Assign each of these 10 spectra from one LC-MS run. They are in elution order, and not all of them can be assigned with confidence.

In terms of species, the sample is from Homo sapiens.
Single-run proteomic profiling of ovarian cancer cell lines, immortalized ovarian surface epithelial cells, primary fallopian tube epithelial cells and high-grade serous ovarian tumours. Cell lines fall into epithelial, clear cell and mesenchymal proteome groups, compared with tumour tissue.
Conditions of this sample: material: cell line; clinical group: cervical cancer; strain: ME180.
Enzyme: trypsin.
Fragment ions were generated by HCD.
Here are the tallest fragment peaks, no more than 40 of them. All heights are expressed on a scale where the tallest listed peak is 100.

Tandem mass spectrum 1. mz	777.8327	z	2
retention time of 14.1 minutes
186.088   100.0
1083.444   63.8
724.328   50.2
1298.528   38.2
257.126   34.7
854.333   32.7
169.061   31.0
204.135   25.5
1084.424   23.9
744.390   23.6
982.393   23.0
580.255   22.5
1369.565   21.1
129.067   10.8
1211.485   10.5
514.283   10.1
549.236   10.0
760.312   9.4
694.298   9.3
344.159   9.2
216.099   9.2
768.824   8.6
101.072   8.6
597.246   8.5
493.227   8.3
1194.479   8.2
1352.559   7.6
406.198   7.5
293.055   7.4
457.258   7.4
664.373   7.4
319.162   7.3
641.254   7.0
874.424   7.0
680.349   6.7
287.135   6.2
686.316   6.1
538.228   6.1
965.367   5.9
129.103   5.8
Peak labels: {"101.072": "Q immonium", "129.103": "y1-H2O", "169.061": "b2-NH3", "186.088": "b2", "204.135": "y2", "216.099": "internal SQ", "257.126": "b3", "287.135": "internal QAS", "319.162": "y3", "344.159": "b4", "406.198": "y4", "493.227": "y5", "580.255": "y6", "597.246": "y11-H2O^2", "641.254": "y12-NH3^2", "694.298": "y7", "768.824": "prec-H2O^2", "854.333": "y8", "965.367": "y9-NH3", "982.393": "y9", "1083.444": "y10", "1194.479": "y11-NH3", "1211.485": "y11", "1298.528": "y12", "1352.559": "y13-NH3", "1369.565": "y13"}
Candidate sequences:
1) GQASQTQC[+57.0215]NSSSDGK: 0.99

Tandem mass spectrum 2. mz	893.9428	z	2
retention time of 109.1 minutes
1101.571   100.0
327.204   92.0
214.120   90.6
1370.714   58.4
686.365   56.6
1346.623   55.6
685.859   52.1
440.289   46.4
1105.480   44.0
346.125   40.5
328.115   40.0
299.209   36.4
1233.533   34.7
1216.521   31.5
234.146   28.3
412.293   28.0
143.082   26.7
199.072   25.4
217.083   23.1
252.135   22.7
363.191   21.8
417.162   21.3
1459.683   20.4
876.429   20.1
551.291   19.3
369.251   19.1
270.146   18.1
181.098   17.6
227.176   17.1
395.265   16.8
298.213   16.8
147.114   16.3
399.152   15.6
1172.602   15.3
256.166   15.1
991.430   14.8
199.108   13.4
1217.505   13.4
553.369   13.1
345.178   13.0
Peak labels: {"143.082": "b2", "147.114": "y1", "199.072": "internal ES-H2O", "214.120": "b3", "217.083": "internal ES", "227.176": "internal LL", "234.146": "y2", "256.166": "internal AAL", "298.213": "internal ALL", "299.209": "a4", "327.204": "b4", "345.178": "y3-H2O", "363.191": "y3", "369.251": "internal AALL", "412.293": "a5", "440.289": "b5", "553.369": "b6", "991.430": "y9", "1105.480": "y10", "1216.521": "y11-NH3", "1233.533": "y11", "1346.623": "y12"}
Candidate sequences:
1) AAALLLQNDNNADVESK selected as M+1: 0.90

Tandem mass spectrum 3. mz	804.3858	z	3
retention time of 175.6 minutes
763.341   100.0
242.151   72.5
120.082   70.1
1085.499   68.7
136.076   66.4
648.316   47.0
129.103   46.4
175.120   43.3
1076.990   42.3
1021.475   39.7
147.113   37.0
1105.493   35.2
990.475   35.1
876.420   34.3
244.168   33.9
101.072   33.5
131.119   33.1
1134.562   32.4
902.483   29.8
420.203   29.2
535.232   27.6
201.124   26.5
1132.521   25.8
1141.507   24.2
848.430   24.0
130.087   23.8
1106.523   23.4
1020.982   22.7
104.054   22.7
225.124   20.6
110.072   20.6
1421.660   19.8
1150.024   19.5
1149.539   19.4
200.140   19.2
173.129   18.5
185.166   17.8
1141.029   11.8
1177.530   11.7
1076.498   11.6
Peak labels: {"101.072": "Q immonium", "104.054": "M immonium", "136.076": "Y immonium", "175.120": "y1", "225.124": "b2-NH3", "242.151": "b2", "420.203": "y3", "535.232": "y4", "648.316": "y5", "763.341": "y6", "876.420": "y7", "990.475": "y8", "1020.982": "y17^2", "1021.475": "b8", "1076.498": "y18-H2O^2", "1076.990": "y18-NH3^2", "1085.499": "y18^2", "1105.493": "y9", "1134.562": "b9", "1141.029": "y19-NH3^2", "1149.539": "y19^2", "1421.660": "b12"}
Candidate sequences:
1) IQEAYREMLTADNLDIDNMR: 0.99

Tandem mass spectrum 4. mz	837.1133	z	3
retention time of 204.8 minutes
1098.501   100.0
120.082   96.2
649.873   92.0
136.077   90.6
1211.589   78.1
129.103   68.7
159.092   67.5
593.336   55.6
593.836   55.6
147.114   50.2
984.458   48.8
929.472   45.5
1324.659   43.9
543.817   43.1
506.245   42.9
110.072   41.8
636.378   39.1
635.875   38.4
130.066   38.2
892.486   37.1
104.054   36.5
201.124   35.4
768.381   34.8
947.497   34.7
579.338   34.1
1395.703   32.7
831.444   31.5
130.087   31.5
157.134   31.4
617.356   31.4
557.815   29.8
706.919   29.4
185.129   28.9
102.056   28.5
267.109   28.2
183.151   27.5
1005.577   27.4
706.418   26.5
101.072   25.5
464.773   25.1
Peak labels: {"101.072": "Q immonium", "102.056": "E immonium", "120.082": "F immonium", "129.103": "y1-H2O", "130.066": "y2-NH3^2", "130.087": "y1-NH3", "136.077": "Y immonium", "147.114": "y1", "157.134": "internal AL-CO", "159.092": "W immonium", "185.129": "internal AL", "201.124": "internal VT", "464.773": "b8^2", "506.245": "y4", "557.815": "b9^2", "593.336": "b10^2", "593.836": "b10^2 M+1", "617.356": "b5", "649.873": "b11^2", "706.418": "b12^2", "706.919": "b12^2 M+1", "768.381": "y6", "831.444": "prec-NH3^3", "984.458": "y8", "1098.501": "y9", "1211.589": "y10", "1324.659": "y11", "1395.703": "y12"}
Candidate sequences:
1) FRGQKPTLWALLNSEYVTEEK: 0.99

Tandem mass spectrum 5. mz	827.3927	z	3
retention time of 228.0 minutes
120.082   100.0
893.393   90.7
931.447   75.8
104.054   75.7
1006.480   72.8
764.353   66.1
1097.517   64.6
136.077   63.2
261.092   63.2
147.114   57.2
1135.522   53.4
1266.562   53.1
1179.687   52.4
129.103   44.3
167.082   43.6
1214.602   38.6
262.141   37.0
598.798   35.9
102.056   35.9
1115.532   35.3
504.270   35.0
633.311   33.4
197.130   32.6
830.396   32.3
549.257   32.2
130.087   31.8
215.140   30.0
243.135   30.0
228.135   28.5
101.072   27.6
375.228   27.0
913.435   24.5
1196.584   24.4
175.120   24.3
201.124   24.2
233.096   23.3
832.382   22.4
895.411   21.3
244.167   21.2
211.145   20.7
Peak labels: {"102.056": "E immonium", "104.054": "M immonium", "120.082": "F immonium", "129.103": "y1-H2O", "130.087": "y1-NH3", "147.114": "y1", "197.130": "b2", "211.145": "internal PI", "215.140": "internal EI-CO", "233.096": "internal ME-CO", "243.135": "internal EI", "261.092": "internal ME", "262.141": "y2", "375.228": "y3", "504.270": "y4", "633.311": "y5", "764.353": "y6", "830.396": "b7", "893.393": "y7", "913.435": "b8-H2O", "931.447": "b8", "1006.480": "y8", "1097.517": "b10-H2O", "1115.532": "b10", "1135.522": "y9", "1196.584": "b11-H2O", "1214.602": "b11", "1266.562": "y10"}
Candidate sequences:
1) VPIFEEDTPSVMEIEMEELDK: 0.98

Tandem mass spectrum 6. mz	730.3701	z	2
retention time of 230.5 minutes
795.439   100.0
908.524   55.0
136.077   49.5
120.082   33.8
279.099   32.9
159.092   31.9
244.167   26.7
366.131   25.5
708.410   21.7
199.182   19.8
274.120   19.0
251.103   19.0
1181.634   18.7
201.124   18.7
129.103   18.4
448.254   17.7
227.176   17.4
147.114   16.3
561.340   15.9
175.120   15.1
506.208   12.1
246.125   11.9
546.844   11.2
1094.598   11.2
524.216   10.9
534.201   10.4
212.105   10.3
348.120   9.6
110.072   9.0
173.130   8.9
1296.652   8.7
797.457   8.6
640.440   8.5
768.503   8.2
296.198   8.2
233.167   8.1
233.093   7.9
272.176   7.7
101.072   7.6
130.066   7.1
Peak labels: {"120.082": "F immonium", "136.077": "Y immonium", "159.092": "W immonium", "173.130": "internal IS-CO", "175.120": "y1", "201.124": "internal IS", "246.125": "internal SW-CO", "251.103": "a2", "274.120": "internal SW", "279.099": "b2", "348.120": "b3-H2O", "366.131": "b3", "448.254": "y4", "534.201": "b4-H2O", "561.340": "y5", "708.410": "y6", "795.439": "y7", "908.524": "y8", "1094.598": "y9", "1181.634": "y10", "1296.652": "y11"}
Candidate sequences:
1) YDSWISFLSSVR: 0.99

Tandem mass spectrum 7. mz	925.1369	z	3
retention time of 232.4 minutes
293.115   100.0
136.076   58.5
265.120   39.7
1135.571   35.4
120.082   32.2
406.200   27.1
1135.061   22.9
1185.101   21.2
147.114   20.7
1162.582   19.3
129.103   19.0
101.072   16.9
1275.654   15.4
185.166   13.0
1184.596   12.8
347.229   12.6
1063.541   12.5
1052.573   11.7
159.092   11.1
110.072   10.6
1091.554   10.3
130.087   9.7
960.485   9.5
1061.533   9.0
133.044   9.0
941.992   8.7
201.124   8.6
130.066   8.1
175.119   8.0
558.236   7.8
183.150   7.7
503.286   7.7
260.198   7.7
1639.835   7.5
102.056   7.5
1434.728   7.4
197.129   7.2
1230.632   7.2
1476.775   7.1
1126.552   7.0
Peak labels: {"102.056": "E immonium", "110.072": "H immonium", "120.082": "F immonium", "129.103": "y1-H2O", "130.087": "y1-NH3", "136.076": "Y immonium", "147.114": "y1", "201.124": "internal IS", "260.198": "y2", "265.120": "a2", "293.115": "b2", "347.229": "y3", "406.200": "b3", "1091.554": "y19^2", "1126.552": "y20-NH3^2", "1135.061": "y20^2", "1135.571": "y20^2 M+1", "1184.596": "y21^2", "1185.101": "y21^2 M+1", "1476.775": "y13", "1639.835": "y14"}
Candidate sequences:
1) YEIVSGNELEYFDLNHFSGVISLK: 0.90

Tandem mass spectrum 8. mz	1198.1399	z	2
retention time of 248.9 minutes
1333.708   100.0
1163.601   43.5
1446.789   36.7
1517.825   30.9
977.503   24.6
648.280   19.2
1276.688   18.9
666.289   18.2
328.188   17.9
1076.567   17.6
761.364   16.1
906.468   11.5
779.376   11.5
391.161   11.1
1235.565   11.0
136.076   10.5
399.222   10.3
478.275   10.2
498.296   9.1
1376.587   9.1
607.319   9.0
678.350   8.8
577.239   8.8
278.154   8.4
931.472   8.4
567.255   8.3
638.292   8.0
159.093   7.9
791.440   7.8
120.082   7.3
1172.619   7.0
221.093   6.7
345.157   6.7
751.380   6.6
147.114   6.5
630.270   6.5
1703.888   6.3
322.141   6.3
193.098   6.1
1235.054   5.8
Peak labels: {"136.076": "Y immonium", "147.114": "y1", "159.093": "W immonium", "193.098": "internal GY-CO", "221.093": "internal GY", "278.154": "y2", "322.141": "internal GYT", "345.157": "internal SWA", "399.222": "internal VADL", "478.275": "y4", "607.319": "y5", "678.350": "y6", "791.440": "y7", "906.468": "y8", "931.472": "b8-H2O", "977.503": "y9", "1076.567": "y10", "1163.601": "y11", "1276.688": "y12", "1333.708": "y13", "1446.789": "y14", "1517.825": "y15", "1703.888": "y16"}
Candidate sequences:
1) [+42.0106]-LKGYTSWAIGLSVADLAESIMK: 0.95

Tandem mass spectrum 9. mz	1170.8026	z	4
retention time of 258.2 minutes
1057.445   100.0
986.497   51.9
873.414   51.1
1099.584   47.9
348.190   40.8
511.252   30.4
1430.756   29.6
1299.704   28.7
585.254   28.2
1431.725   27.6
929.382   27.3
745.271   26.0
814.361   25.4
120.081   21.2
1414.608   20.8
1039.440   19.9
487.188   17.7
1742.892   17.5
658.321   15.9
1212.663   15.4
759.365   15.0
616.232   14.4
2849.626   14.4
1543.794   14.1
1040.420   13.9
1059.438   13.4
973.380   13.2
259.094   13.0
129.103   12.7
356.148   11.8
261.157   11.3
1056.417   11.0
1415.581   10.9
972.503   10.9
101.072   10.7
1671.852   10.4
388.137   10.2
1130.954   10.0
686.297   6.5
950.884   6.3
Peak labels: {"101.072": "Q immonium", "120.081": "F immonium", "129.103": "y1-H2O", "259.094": "internal EE", "261.157": "y2", "348.190": "y3", "356.148": "b3", "388.137": "internal EEE", "487.188": "internal PMEE", "511.252": "y4", "585.254": "b5", "616.232": "internal PMEEE", "658.321": "y5", "686.297": "b6", "745.271": "internal PMEEEE", "759.365": "y6", "814.361": "b7", "873.414": "y7", "929.382": "b8", "986.497": "y8", "1039.440": "b9-H2O", "1040.420": "b9-NH3", "1057.445": "b9", "1099.584": "y9", "1212.663": "y10", "1299.704": "y11", "1430.756": "y12", "1742.892": "y15"}
Candidate sequences:
1) PEETQTQDQPMEEEEVETFAFQAEIAQLMSLIINTFYSNK selected as M+1: 0.45
2) PEETQTQDQPMEEEEVETFAFQ[+0.9840]AEIAQLMSLIINTFYSNK: 0.30
3) PEETQTQDQPMEEEEVETFAFQAEIAQ[+0.9840]LMSLIINTFYSNK: 0.10

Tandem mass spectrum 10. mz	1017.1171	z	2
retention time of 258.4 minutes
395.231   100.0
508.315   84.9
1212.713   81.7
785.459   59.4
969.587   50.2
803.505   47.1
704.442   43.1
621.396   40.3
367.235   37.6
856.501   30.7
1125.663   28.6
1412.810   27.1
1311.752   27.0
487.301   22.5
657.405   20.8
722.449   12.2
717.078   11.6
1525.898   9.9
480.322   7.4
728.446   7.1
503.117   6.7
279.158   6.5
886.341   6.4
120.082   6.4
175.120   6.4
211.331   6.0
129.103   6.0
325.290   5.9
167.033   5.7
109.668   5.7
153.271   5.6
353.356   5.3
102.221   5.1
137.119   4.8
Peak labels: {"175.120": "y1", "367.235": "a4", "395.231": "b4", "480.322": "a5", "487.301": "y5", "508.315": "b5", "621.396": "b6", "657.405": "y7", "704.442": "b7-H2O", "722.449": "b7", "728.446": "y8", "785.459": "y9", "803.505": "b8-H2O", "856.501": "y10", "969.587": "y11", "1125.663": "y13", "1212.713": "y14", "1311.752": "y15", "1412.810": "y16", "1525.898": "y17"}
Candidate sequences:
1) [-17.0265]-QALVLLTVSGVLAGAGLGAALR: 0.99